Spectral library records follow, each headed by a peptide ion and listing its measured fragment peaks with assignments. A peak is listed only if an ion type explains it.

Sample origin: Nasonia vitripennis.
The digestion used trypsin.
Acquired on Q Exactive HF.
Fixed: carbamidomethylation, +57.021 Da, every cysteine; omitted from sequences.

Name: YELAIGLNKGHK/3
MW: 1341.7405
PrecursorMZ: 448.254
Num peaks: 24
102.055 2 Imm-E
110.071 5 Imm-H
129.102 17 y1-H2O
130.086 5 y1-NH3
136.075 100 Imm-Y
147.113 10 y1
157.133 9 internal LA-CO
185.128 8 internal LA
215.138 6 internal EL-CO
243.134 3 internal EL
265.117 24 a2
293.112 12 b2
314.170 3 internal ELA
341.193 1 y3
377.221 5 y7(2+)
433.764 9 y8(2+)
525.824 9 y10(2+)
581.336 3 y11-H2O(2+)
583.329 4 y5
590.348 1 y11(2+)
696.413 2 y6
753.434 14 y7
866.518 5 y8
937.553 3 y9
Conf.: almost certain, 99%